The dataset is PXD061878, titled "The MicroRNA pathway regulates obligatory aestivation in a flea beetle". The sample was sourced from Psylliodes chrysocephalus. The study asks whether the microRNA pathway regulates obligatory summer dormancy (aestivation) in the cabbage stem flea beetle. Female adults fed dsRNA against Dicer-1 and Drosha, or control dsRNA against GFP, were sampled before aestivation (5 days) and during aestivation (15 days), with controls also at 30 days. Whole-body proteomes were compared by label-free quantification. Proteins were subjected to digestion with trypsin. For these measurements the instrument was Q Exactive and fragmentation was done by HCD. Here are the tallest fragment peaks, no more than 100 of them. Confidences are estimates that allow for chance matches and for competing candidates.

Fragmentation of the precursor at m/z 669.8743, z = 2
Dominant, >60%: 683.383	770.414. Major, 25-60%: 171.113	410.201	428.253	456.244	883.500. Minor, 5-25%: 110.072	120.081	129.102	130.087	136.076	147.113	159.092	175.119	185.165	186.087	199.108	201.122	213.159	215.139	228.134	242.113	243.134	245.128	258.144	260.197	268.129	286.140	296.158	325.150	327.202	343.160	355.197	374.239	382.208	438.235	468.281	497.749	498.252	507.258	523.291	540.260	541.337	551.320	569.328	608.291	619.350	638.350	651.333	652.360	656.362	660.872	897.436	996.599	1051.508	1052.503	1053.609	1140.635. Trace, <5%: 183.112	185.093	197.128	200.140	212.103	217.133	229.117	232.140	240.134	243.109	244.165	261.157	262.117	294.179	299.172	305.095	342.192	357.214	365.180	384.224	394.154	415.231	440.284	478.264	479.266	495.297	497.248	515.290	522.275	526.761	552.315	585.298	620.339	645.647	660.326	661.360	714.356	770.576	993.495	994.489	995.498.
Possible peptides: {"TPSGLISPASPVGR": "high, 99%"}
Molecular formula: C58H99N17O19
Error: +2.8 ppm
Bond coverage: 10 of 13
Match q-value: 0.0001
Source protein: Microtubule-actin cross-linking factor 1 (PSYICH_LOCUS2778, A0A9P0CN41)
Residues: 360-373
Order not fixed by the main ion series: P8-A9, S10-V12
Marked peaks: 175.119: y1 | 232.140: y2 | 515.290: y5 | 683.383: y7 | 342.192: y7++ | 770.414: y8 | 883.500: y9 | 1053.609: y11 | 1140.635: y12 | 619.350: y13++ | 199.108: b2 | 286.140: b3 | 343.160: b4 | 456.244: b5 | 569.328: b6 | 656.362: b7 | 268.129: b3-H2O | 325.150: b4-H2O | 438.235: b5-H2O | 551.320: b6-H2O | 638.350: b7-H2O | 171.113: a2 | 258.144: a3 | 428.253: a5 | 541.337: a6 | 660.872: p-H2O++ | 661.360: p-NH3++ | 183.112: int IS-H2O | 185.093: int PS | 197.128: int PV | 201.122: int IS | 242.113: int PSG | 355.197: int PSGL | 468.281: int PSGLI